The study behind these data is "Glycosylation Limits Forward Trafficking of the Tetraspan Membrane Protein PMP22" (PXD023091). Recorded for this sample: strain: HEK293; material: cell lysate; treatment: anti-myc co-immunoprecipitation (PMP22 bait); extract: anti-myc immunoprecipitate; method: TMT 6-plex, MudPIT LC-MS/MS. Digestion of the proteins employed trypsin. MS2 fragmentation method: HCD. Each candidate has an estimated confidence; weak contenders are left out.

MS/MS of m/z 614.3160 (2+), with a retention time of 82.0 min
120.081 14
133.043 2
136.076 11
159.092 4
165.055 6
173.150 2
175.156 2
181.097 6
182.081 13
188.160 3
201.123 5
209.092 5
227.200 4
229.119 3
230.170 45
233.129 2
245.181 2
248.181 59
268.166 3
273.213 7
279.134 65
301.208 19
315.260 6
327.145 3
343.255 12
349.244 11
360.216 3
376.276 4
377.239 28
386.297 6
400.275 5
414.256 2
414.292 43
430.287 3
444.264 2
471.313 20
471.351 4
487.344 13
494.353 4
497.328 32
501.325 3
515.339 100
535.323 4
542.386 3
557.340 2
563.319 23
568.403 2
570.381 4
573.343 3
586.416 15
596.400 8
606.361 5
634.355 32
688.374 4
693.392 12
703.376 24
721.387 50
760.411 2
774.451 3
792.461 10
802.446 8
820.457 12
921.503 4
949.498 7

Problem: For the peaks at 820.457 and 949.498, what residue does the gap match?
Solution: Gap: 129.041 | Match: glutamate (E) | Residue mass: 129.043

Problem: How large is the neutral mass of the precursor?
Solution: It is 1226.617 Da, since (m/z − 1.00728) × 2 gives that value.

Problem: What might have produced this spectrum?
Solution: (tmt)-FWASVEPY (very high)

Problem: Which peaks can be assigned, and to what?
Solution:
120.081	imm. F
136.076	imm. Y
159.092	imm. W
182.081	y1
230.170	tag ion
279.134	y2
349.244	a1
377.239	b1
535.323	a2
563.319	b2
606.361	a3
634.355	b3
693.392	a4
703.376	b4-H2O
721.387	b4
792.461	a5
802.446	b5-H2O
820.457	b5
921.503	a6
949.498	b6

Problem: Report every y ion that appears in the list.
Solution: y1 and y2.

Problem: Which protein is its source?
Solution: Transcriptional adapter 3 (TADA3, O75528), residues 154 to 161.